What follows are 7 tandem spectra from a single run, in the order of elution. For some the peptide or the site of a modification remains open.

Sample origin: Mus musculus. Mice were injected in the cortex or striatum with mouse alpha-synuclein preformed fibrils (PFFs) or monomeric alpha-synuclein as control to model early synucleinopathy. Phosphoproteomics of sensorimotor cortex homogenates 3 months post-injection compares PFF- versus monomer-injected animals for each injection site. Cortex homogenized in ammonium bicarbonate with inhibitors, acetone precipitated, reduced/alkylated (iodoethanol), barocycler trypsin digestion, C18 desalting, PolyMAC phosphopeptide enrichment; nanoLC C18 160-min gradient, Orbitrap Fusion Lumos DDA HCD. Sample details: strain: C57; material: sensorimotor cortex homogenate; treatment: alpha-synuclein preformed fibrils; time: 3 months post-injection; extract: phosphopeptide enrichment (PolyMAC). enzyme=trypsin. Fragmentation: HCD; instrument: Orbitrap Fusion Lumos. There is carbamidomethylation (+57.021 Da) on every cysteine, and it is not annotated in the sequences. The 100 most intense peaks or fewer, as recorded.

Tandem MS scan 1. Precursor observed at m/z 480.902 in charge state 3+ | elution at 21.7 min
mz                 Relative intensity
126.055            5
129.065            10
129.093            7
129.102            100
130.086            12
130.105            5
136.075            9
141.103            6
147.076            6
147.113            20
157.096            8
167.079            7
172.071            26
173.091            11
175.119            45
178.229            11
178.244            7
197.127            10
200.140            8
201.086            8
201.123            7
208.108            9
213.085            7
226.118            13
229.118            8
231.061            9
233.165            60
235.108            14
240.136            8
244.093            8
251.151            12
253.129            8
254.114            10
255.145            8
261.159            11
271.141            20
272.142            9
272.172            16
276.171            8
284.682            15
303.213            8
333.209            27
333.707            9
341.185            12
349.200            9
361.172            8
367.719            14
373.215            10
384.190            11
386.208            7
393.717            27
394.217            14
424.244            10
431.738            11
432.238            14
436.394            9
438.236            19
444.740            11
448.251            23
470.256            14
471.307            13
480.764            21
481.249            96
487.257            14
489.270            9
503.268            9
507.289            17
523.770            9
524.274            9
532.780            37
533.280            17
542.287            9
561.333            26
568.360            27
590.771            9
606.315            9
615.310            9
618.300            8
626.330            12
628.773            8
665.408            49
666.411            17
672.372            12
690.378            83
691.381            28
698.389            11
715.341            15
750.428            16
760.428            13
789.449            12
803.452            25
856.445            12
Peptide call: LFSSSSS(+79.97)PPPAKR
P(correct): 0.80
Other contenders: LFS(+79.97)SSSSPPPAKR (0.05)
Source protein: C-Jun-amino-terminal kinase-interacting protein 3 (Mapk8ip3, Q9ESN9)
Species: Mus musculus
Observed mass: 1439.684 Da
Assigned peaks (top candidate): 175.12 = y1; 233.17 = a2; 261.16 = b2; 276.17 = y5-NH3^2; 284.68 = y5^2; 303.21 = y2; 333.21 = y6^2; 333.71 = y6^2+i; 367.72 = y7-H3PO4^2; 471.31 = y4; 568.36 = y5; 590.77 = y11^2; 665.41 = y6; 666.41 = y6+i
Likely also present: NGVELTATR, 2+, precursor 480.76. Ions: 172.07 = b2; 271.14 = b3; 448.25 = y4; 561.33 = y5; 690.38 = y6; 789.45 = y7

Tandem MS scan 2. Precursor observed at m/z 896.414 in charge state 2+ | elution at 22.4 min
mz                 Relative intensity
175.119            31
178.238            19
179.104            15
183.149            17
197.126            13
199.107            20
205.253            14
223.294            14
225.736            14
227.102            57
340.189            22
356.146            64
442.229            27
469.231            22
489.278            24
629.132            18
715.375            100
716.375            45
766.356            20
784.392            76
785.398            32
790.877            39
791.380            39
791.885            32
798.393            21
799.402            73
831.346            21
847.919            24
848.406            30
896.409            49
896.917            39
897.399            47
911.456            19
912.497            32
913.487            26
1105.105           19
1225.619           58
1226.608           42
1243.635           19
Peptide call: IPEEPTDKS(+79.97)PETVNR
P(correct): 0.99
Other contenders: none close
Mods: phosphorylation on S9
Monoisotopic mass: 1790.8088 Da
Source protein: Muscular LMNA-interacting protein (Mlip, Q5FW52)
Species: Mus musculus
Observed mass: 1790.813 Da
Order not shown by the fragments: I1-E3, P5-S9, P10-E11, T12-N14
Assigned peaks: 175.12 = y1; 183.15 = a2; 199.11 = int PT; 227.10 = int PE; 340.19 = b3; 356.15 = int PEE; 442.23 = int PTDK; 469.23 = b4; 489.28 = y4; 715.38 = y6; 716.38 = y6+i; 784.39 = y7-H3PO4; 785.40 = y7-H3PO4+i; 790.88 = y14-H3PO4^2; 791.38 = y14-H3PO4^2+i; 791.89 = y14-H3PO4^2+2i; 896.41 = precursor^2; 896.92 = precursor^2+i; 912.50 = y8-H3PO4; 1225.62 = y11-H3PO4

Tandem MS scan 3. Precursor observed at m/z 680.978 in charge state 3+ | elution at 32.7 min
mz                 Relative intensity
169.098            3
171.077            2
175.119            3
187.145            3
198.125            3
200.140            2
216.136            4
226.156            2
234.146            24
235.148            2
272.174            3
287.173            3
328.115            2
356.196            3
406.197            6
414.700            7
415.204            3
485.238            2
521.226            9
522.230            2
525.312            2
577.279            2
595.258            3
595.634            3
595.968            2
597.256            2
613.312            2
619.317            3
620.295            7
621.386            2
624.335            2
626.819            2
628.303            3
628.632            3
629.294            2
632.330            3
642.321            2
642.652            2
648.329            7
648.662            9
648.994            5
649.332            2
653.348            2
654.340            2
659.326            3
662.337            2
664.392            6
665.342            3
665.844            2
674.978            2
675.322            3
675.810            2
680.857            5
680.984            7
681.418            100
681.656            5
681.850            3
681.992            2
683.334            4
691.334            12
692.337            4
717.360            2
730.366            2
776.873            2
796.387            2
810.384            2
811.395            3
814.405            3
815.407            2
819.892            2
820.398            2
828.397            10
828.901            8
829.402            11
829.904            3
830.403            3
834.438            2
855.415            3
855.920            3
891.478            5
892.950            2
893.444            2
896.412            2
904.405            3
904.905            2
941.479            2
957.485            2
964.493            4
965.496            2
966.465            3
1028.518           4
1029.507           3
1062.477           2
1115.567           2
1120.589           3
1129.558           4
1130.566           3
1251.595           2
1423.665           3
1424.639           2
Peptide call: SAKS(+79.97)EESLTSLHAVDGDSK
P(correct): 0.85
Other contenders: S(+79.97)AKSEESLTSLHAVDGDSK (0.10)
Mods: phosphorylation on S4
Monoisotopic mass: 2039.9049 Da
Source protein: Rho GTPase-activating protein 32 (Arhgap32, Q811P8)
Species: Mus musculus
Observed mass: 2039.912 Da
Order not shown by the fragments: S1-K3, S4-E6, S7-L8, G16-D17, S18-K19
Assigned peaks (top candidate): 200.14 = int AK; 216.14 = y2-H2O; 234.15 = y2; 235.15 = y2+i; 287.17 = b3; 356.20 = b4-H3PO4; 406.20 = y4; 414.70 = y8^2; 415.20 = y8^2+i; 485.24 = b5-H3PO4; 521.23 = y5; 522.23 = y5+i; 613.31 = y12-NH3^2; 620.30 = y6; 626.82 = b12-H3PO4^2; 648.33 = precursor-H3PO4^3; 648.66 = precursor-H3PO4^3+i; 648.99 = precursor-H3PO4^3+2i; 649.33 = precursor-H3PO4^3+3i; 662.34 = b13-H3PO4^2; 665.34 = y13^2; 665.84 = y13^2+i; 674.98 = precursor-H2O^3; 675.81 = b12^2; 680.98 = precursor^3; 691.33 = y7; 692.34 = y7+i; 810.38 = y8-H2O; 814.41 = b8-H3PO4; 815.41 = b8-H3PO4+i; 828.40 = y8; 855.42 = b17-H3PO4^2; 855.92 = b17-H3PO4^2+i; 892.95 = y17-H3PO4^2; 893.44 = y17-H3PO4^2+i; 904.41 = b17^2; 904.91 = b17^2+i; 941.48 = y9; 1028.52 = y10; 1115.57 = b11-H3PO4; 1129.56 = y11; 1130.57 = y11+i

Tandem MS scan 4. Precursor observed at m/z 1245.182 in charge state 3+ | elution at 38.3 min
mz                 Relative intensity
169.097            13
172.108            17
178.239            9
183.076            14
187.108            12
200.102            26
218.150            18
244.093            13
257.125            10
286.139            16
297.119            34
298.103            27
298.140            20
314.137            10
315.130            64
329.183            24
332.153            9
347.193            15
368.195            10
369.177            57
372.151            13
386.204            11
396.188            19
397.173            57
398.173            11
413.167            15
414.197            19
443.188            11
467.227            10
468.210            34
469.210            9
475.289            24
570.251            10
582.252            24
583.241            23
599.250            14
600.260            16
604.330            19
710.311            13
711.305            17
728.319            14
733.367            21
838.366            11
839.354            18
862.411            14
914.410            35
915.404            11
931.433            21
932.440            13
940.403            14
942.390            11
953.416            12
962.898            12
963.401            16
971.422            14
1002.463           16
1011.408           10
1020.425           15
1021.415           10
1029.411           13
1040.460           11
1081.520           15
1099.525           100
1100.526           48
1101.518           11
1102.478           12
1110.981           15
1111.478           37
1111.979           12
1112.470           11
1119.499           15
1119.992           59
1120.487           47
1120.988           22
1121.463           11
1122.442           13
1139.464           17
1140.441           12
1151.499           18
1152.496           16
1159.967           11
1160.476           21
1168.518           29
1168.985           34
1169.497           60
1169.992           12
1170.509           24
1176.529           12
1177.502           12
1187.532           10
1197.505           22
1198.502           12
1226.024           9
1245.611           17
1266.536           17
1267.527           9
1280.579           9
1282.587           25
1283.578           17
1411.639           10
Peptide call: QADVADQQTTELPAENGETENQS(+79.97)PAS(+79.97)EEEKEAK
P(correct): 0.95
Other contenders: none close
Mods: phosphorylation on S23 and phosphorylation on S26
Monoisotopic mass: 3732.5201 Da
Source protein: Non-histone chromosomal protein HMG-14 (Hmgn1, P18608)
Species: Mus musculus
Observed mass: 3732.524 Da
Order not shown by the fragments: Q1-A2, A5-D6, Q8-E11, L12-S23, P24-A25, A32-K33
Assigned peaks: 169.10 = int PA; 172.11 = a2; 183.08 = b2-NH3; 200.10 = b2; 218.15 = y2; 244.09 = int DQ; 257.13 = int QQ; 286.14 = int ADV; 297.12 = b3-H2O; 298.10 = b3-NH3; 298.14 = int PAE; 315.13 = b3; 329.18 = y3-H2O; 347.19 = y3; 372.15 = int DQQ; 386.20 = a4; 396.19 = b4-H2O; 397.17 = b4-NH3; 398.17 = b4-NH3+i; 414.20 = b4; 443.19 = int ADQQ; 467.23 = b5-H2O; 468.21 = b5-NH3; 469.21 = b5-NH3+i; 475.29 = y4; 582.25 = b6-H2O; 583.24 = b6-NH3; 599.25 = y10^2; 600.26 = b6; 604.33 = y5; 710.31 = b7-H2O; 711.31 = b7-NH3; 728.32 = b7; 733.37 = y6; 838.37 = b8-H2O; 839.35 = b8-NH3; 862.41 = y7; 931.43 = y8-H3PO4; 932.44 = y8-H3PO4+i; 940.40 = b9-NH3; 962.90 = y17-H3PO4^2; 963.40 = y17-H3PO4^2+i; 1002.46 = y9-H3PO4; 1011.41 = y8-H2O; 1029.41 = y8; 1040.46 = b10-H2O; 1099.53 = y10-H3PO4; 1100.53 = y10-H3PO4+i; 1169.50 = b11-H2O; 1170.51 = b11-H2O+i; 1187.53 = b11; 1197.51 = y10; 1198.50 = y10+i; 1266.54 = y11-H3PO4; 1282.59 = b12-H2O

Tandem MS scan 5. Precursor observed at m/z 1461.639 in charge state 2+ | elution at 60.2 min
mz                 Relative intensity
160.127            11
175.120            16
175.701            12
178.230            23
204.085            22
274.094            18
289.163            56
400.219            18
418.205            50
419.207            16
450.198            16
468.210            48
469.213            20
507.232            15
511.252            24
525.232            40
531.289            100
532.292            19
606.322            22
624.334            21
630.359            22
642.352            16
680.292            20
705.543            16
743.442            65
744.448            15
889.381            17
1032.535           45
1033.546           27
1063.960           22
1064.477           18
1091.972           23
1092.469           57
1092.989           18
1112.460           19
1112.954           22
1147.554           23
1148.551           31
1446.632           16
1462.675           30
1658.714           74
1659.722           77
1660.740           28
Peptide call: LTGPSSVGPGPTDPDS(+79.97)DDDSSDLVIENR
P(correct): 0.90
Other contenders: none close
Mods: phosphorylation on S16
Monoisotopic mass: 2921.2452 Da
Source protein: Partitioning defective 6 homolog alpha (Pard6a, Q9Z101)
Species: Mus musculus
Observed mass: 2921.263 Da
Order not shown by the fragments: L1-V7, P9-D18, S20-D22
Assigned peaks: 175.12 = y1; 289.16 = y2; 418.21 = y3; 419.21 = y3+i; 468.21 = int PGPTD; 469.21 = int PGPTD+i; 531.29 = y4; 532.29 = y4+i; 624.33 = b7-H2O; 630.36 = y5; 642.35 = b7; 743.44 = y6; 744.45 = y6+i; 1032.54 = y9; 1033.55 = y9+i; 1091.97 = y21-H3PO4^2; 1092.47 = y21-H3PO4^2+i; 1112.46 = y20^2; 1112.95 = y20^2+i; 1147.55 = y10; 1148.55 = b13-H2O; 1446.63 = y13-H3PO4; 1658.71 = y15-H3PO4; 1659.72 = y15-H3PO4+i

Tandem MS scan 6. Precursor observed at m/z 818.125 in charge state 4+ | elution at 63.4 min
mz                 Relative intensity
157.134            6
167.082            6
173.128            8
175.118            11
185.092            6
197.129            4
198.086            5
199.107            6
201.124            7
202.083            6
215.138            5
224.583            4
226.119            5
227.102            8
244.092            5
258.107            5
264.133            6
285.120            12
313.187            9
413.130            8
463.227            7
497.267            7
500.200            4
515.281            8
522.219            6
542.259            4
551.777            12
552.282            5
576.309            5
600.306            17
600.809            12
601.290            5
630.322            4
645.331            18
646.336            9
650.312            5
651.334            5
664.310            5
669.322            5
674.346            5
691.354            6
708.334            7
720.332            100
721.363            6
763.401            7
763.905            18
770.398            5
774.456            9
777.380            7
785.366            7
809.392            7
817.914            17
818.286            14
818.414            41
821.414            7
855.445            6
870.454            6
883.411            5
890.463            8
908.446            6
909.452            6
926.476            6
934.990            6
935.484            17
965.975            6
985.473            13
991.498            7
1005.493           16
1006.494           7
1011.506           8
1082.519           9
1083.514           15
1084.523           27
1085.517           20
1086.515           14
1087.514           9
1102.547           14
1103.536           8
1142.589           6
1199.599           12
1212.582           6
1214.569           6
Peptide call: AIQAGCSQEEDSVSLQSLS(+79.97)PPPSTGSLSNSR
P(correct): 0.70
Other contenders: AIQAGCSQEEDSVSLQS(+79.97)LSPPPSTGSLSNSR (0.10)
Observed mass: 3268.471 Da
Assigned peaks (top candidate): 157.13 = a2; 175.12 = y1; 313.19 = b3; 463.23 = y4; 551.78 = y11^2; 552.28 = y11^2+i; 576.31 = y5; 600.31 = y12^2; 600.81 = y12^2+i; 645.33 = y6-H2O; 646.34 = y6-H2O+i; 691.35 = y14-H3PO4^2; 821.41 = y8; 855.45 = y17-H3PO4^2; 908.45 = y9; 909.45 = y9+i; 1005.49 = y10; 1006.49 = y10+i; 1102.55 = y11; 1199.60 = y12

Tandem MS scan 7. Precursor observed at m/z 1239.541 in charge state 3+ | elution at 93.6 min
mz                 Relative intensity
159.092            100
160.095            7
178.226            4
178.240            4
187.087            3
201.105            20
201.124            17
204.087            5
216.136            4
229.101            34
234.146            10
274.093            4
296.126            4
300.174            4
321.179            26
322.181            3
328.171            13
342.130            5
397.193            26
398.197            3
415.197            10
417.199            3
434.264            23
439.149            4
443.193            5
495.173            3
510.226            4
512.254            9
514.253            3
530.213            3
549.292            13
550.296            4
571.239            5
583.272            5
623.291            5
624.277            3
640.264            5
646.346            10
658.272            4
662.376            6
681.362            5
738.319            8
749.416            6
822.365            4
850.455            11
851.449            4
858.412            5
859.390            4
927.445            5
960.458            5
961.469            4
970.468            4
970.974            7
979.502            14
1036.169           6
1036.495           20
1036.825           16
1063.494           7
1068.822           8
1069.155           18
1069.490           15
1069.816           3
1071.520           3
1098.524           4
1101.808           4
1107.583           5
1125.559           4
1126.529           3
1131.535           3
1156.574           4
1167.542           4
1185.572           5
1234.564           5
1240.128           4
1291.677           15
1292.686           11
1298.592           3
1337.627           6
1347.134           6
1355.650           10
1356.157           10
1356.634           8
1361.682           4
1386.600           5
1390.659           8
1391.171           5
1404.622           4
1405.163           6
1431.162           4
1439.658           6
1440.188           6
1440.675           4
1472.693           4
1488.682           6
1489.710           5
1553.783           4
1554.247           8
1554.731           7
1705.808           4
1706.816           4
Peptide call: DLWPMVS(+79.97)PEDTQSLSFSEES(+79.97)PSKETSLDISSK
P(correct): 0.90
Other contenders: none close
Mods: phosphorylation on S7 and phosphorylation on S20
Monoisotopic mass: 3715.5777 Da
Source protein: Microtubule-associated protein 1A (Map1a, Q9QYR6)
Species: Mus musculus
Observed mass: 3715.601 Da
Order not shown by the fragments: D1-W3, M5-S7, P8-S20, P21-S22, S31-K32
Assigned peaks: 159.09 = imm W; 160.10 = imm W+i; 201.11 = int PM-CO; 201.12 = a2; 216.14 = y2-H2O; 229.10 = int PM; 234.15 = y2; 300.17 = int LW; 321.18 = y3; 322.18 = y3+i; 328.17 = int PMV; 342.13 = int PED; 397.19 = b3-H2O; 398.20 = b3-H2O+i; 415.20 = b3; 417.20 = int TSLD; 434.26 = y4; 495.17 = int PMVS(+79.97); 512.25 = b4; 514.25 = int WPMV; 549.29 = y5; 550.30 = y5+i; 571.24 = int PEDTQ; 646.35 = y12^2; 658.27 = int PEDTQS; 662.38 = y6; 749.42 = y7; 850.46 = y8; 970.47 = y18-H3PO4^2; 970.97 = y18-H3PO4^2+i; 979.50 = y9; 1107.58 = y10; 1291.68 = y12; 1292.69 = y12+i; 1355.65 = y25-H3PO4^2; 1356.16 = y25-H3PO4^2+i; 1404.62 = y25^2; 1488.68 = y27-H3PO4^2; 1705.81 = y16-H3PO4; 1706.82 = y16-H3PO4+i